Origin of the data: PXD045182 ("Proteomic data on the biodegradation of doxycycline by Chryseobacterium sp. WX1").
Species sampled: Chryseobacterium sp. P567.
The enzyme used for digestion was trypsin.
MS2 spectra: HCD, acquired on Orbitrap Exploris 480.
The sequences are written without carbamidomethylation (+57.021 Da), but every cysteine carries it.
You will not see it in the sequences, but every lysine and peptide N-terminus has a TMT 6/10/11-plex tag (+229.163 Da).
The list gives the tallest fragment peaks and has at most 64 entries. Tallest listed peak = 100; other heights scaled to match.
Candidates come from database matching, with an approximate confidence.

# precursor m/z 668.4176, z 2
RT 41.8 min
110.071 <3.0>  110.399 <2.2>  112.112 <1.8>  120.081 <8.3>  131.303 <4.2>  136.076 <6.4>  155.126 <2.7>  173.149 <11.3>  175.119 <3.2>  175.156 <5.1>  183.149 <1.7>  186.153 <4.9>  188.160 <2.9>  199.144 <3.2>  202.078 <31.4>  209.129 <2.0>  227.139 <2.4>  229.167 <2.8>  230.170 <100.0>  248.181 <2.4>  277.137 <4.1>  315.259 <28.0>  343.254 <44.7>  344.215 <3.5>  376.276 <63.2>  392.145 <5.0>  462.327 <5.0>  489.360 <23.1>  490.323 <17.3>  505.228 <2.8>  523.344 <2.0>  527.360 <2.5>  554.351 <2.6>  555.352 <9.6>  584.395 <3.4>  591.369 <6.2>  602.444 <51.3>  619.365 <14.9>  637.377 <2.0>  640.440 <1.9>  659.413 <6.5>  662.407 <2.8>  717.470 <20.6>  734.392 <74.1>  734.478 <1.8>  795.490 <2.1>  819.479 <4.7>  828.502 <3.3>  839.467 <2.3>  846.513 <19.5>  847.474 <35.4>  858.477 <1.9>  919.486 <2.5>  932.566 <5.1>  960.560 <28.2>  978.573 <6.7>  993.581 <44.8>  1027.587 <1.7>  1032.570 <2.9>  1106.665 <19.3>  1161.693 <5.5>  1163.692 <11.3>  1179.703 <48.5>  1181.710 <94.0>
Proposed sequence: LFEDLIK (good, 95%)
Precursor mass error: -0.7 ppm | Cleavages seen: 6 of 6
Peaks accounted for: [(230.17, "tag ion"), (734.39, "b(4)"), (376.28, "y(1)"), (602.44, "y(3)"), (993.58, "y(6)"), (343.25, "b(1)"), (847.47, "b(5)"), (960.56, "b(6)"), (315.26, "a(1)"), (489.36, "y(2)"), (717.47, "y(4)"), (846.51, "y(5)"), (490.32, "b(2)"), (619.37, "b(3)"), (120.08, "F immonium"), (659.41, "prec-H2O++"), (591.37, "a(3)"), (932.57, "a(6)"), (462.33, "a(2)"), (392.15, "FED internal"), (819.48, "a(5)"), (828.50, "y(5)-H2O"), (505.23, "FEDL internal")]